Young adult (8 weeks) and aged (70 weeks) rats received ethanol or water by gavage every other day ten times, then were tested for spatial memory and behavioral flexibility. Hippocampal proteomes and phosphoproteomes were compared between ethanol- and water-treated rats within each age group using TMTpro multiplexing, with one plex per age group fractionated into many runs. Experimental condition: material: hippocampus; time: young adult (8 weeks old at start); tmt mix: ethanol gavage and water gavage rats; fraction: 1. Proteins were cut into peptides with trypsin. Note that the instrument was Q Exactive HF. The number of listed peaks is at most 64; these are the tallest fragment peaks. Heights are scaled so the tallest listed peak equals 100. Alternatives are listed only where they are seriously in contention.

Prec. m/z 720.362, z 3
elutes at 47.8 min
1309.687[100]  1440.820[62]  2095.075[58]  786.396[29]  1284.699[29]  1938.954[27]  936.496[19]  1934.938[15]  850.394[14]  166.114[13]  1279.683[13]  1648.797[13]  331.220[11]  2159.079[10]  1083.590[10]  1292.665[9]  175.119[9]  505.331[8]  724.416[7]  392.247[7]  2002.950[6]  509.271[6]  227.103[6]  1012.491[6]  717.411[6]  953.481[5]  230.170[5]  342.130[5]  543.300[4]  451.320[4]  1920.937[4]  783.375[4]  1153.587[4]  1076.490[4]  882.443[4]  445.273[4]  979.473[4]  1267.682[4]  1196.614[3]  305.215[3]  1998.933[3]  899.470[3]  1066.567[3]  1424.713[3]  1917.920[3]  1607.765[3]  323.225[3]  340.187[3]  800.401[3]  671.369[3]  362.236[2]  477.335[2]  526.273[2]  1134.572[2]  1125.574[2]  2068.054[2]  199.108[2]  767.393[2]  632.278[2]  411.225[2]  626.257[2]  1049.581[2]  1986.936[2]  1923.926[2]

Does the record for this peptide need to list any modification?
Yes, as follows: a TMTpro tag on the N-terminus and oxidation on M2.

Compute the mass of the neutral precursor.
M = (m/z − 1.00728) × 3 = 2158.064 Da.

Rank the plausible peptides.
(tmtpro)-GM(ox)PEDPELAVQEPDRR
Confidence: 99%
Competing matches: none

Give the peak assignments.
y1 (175.119), y2 (331.220), y2++ (166.114), y4 (543.300), y6 (800.401), y7 (899.470), y9 (1083.590), y11 (1309.687), y12 (1424.713), b1 (362.236), b2 (509.271), b5 (850.394), b7 (1076.490), y4-NH3 (526.273), y6-NH3 (783.375), y7-NH3 (882.443), y8-NH3 (953.481), y9-NH3 (1066.567), y11-NH3 (1292.665), b2-CH4SO (445.273), b4-CH4SO (671.369), b5-CH4SO (786.396), b7-CH4SO (1012.491), b8-CH4SO (1125.574), b9-CH4SO (1196.614), parent (2159.079), int(PEL) (340.187), int(PED) (342.130), int(PELA) (411.225), whole tag (305.215)

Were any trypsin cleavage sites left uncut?
The count is 1, after R15.

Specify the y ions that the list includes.
y1, y2, y4, y6, y7, y9, y11 and y12.

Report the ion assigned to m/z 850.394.
m/z 850.394 corresponds to b5, i.e. the first 5 residues (GMPED), charge 1+.